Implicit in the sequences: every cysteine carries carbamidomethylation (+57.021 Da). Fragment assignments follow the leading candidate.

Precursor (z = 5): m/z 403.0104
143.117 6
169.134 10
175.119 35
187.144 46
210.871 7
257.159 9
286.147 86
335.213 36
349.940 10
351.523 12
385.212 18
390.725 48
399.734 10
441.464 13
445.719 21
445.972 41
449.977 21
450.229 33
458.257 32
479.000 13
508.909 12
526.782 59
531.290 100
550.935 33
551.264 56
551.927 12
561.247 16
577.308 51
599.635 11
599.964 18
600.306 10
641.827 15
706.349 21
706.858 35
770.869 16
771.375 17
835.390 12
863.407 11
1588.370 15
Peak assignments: y1 +R (175.119); y4 +EQV (531.290); y7++ +IRN(+0.98) (458.257); y8++ +H (526.782); y8+++ (351.523); y9++ +T (577.308); y9+++ (385.212); y10++ +E (641.827); y11++ +E (706.349); y12++ +E (770.869); y14+++ +KQ (599.635); y2-NH3 (257.159); a2 (187.144); y12++ M+1 (771.375)
Candidate sequences:
1. TLKQEEETHIRN(+0.98)EQVR - 90%
2. TLKQEEETHIRNEQ(+0.98)VR - 5%
Same sequence; the site is what is uncertain.
Elemental formula: C83H139N27O31 | Matched intensity: 43% | Bond coverage: 9 of 15 | Source protein: Platelet-activating factor acetylhydrolase (PLA2G7, Q13093) | Location: 208-223

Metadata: Biological source: Homo sapiens. Sample conditions: material: extracellular vesicles from monocyte-derived macrophages. Proteins were proteolysed with trypsin. Fragmentation was done with HCD.